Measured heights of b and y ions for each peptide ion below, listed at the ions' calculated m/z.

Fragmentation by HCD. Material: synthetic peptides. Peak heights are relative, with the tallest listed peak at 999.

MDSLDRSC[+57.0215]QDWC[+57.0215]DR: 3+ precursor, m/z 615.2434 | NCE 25
    mass_to_charge=175.119; intensity=40; annotation=y1
    mass_to_charge=247.075; intensity=240; annotation=b2
    mass_to_charge=290.146; intensity=10; annotation=y2
    mass_to_charge=318.632; intensity=10; annotation=y4^2
    mass_to_charge=334.107; intensity=60; annotation=b3
    mass_to_charge=450.177; intensity=70; annotation=y3
    mass_to_charge=604.737; intensity=30; annotation=b10^2
    mass_to_charge=636.256; intensity=120; annotation=y4
    mass_to_charge=641.756; intensity=70; annotation=y9^2
    mass_to_charge=699.270; intensity=220; annotation=y10^2
    mass_to_charge=751.283; intensity=70; annotation=y5
    mass_to_charge=755.812; intensity=160; annotation=y11^2
    mass_to_charge=799.328; intensity=999; annotation=y12^2
    mass_to_charge=856.841; intensity=919; annotation=y13^2
    mass_to_charge=879.341; intensity=30; annotation=y6
    mass_to_charge=965.382; intensity=10; annotation=b8
    mass_to_charge=1208.467; intensity=10; annotation=b10

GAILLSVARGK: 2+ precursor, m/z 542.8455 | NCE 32
    mass_to_charge=129.066; intensity=20; annotation=b2
    mass_to_charge=147.113; intensity=20; annotation=y1
    mass_to_charge=204.134; intensity=20; annotation=y2
    mass_to_charge=242.150; intensity=689; annotation=b3
    mass_to_charge=309.190; intensity=10; annotation=y6^2
    mass_to_charge=355.234; intensity=330; annotation=b4
    mass_to_charge=360.235; intensity=30; annotation=y3
    mass_to_charge=365.732; intensity=50; annotation=y7^2
    mass_to_charge=422.274; intensity=120; annotation=y8^2
    mass_to_charge=431.272; intensity=120; annotation=y4
    mass_to_charge=468.318; intensity=40; annotation=b5
    mass_to_charge=478.816; intensity=70; annotation=y9^2
    mass_to_charge=514.335; intensity=20; annotation=y10^2
    mass_to_charge=530.341; intensity=170; annotation=y5
    mass_to_charge=617.373; intensity=999; annotation=y6
    mass_to_charge=730.457; intensity=849; annotation=y7
    mass_to_charge=843.541; intensity=410; annotation=y8
    mass_to_charge=881.557; intensity=10; annotation=b9
    mass_to_charge=956.625; intensity=30; annotation=y9

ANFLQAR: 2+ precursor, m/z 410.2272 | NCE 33
    mass_to_charge=175.119; intensity=639; annotation=y1
    mass_to_charge=186.087; intensity=579; annotation=b2
    mass_to_charge=246.156; intensity=230; annotation=y2
    mass_to_charge=333.156; intensity=80; annotation=b3
    mass_to_charge=374.215; intensity=999; annotation=y3
    mass_to_charge=487.299; intensity=889; annotation=y4
    mass_to_charge=634.367; intensity=979; annotation=y5
    mass_to_charge=748.410; intensity=90; annotation=y6

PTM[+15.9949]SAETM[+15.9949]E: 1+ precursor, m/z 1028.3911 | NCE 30
    mass_to_charge=295.096; intensity=420; annotation=y2
    mass_to_charge=346.143; intensity=689; annotation=b3
    mass_to_charge=396.144; intensity=629; annotation=y3
    mass_to_charge=433.175; intensity=470; annotation=b4
    mass_to_charge=504.212; intensity=789; annotation=b5
    mass_to_charge=633.255; intensity=999; annotation=b6
    mass_to_charge=734.303; intensity=569; annotation=b7
    mass_to_charge=830.291; intensity=160; annotation=y7

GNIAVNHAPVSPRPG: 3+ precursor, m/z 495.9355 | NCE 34
    mass_to_charge=172.072; intensity=420; annotation=b2
    mass_to_charge=173.092; intensity=40; annotation=y2
    mass_to_charge=213.627; intensity=10; annotation=y4^2
    mass_to_charge=285.156; intensity=110; annotation=b3
    mass_to_charge=355.203; intensity=50; annotation=y7^2
    mass_to_charge=356.193; intensity=20; annotation=b4
    mass_to_charge=426.246; intensity=120; annotation=y4
    mass_to_charge=459.251; intensity=120; annotation=y9^2
    mass_to_charge=513.278; intensity=200; annotation=y5
    mass_to_charge=516.273; intensity=100; annotation=y10^2
    mass_to_charge=565.807; intensity=80; annotation=y11^2
    mass_to_charge=601.325; intensity=270; annotation=y12^2
    mass_to_charge=612.346; intensity=70; annotation=y6
    mass_to_charge=657.867; intensity=60; annotation=y13^2
    mass_to_charge=709.399; intensity=999; annotation=y7
    mass_to_charge=777.400; intensity=10; annotation=b8
    mass_to_charge=780.436; intensity=290; annotation=y8
    mass_to_charge=917.495; intensity=60; annotation=y9
    mass_to_charge=1031.538; intensity=30; annotation=y10

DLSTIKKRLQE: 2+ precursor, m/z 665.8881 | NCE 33
    mass_to_charge=148.060; intensity=90; annotation=y1
    mass_to_charge=229.118; intensity=569; annotation=b2
    mass_to_charge=276.119; intensity=30; annotation=y2
    mass_to_charge=316.150; intensity=150; annotation=b3
    mass_to_charge=389.203; intensity=20; annotation=y3
    mass_to_charge=401.251; intensity=120; annotation=y6^2
    mass_to_charge=417.198; intensity=70; annotation=b4
    mass_to_charge=457.793; intensity=140; annotation=y7^2
    mass_to_charge=471.790; intensity=40; annotation=b8^2
    mass_to_charge=508.317; intensity=280; annotation=y8^2
    mass_to_charge=528.332; intensity=20; annotation=b9^2
    mass_to_charge=530.282; intensity=10; annotation=b5
    mass_to_charge=545.304; intensity=290; annotation=y4
    mass_to_charge=551.833; intensity=769; annotation=y9^2
    mass_to_charge=592.362; intensity=170; annotation=b10^2
    mass_to_charge=608.375; intensity=380; annotation=y10^2
    mass_to_charge=673.399; intensity=639; annotation=y5
    mass_to_charge=786.472; intensity=20; annotation=b7
    mass_to_charge=801.494; intensity=999; annotation=y6
    mass_to_charge=914.578; intensity=410; annotation=y7
    mass_to_charge=942.573; intensity=40; annotation=b8
    mass_to_charge=1015.626; intensity=260; annotation=y8
    mass_to_charge=1055.657; intensity=20; annotation=b9
    mass_to_charge=1102.658; intensity=360; annotation=y9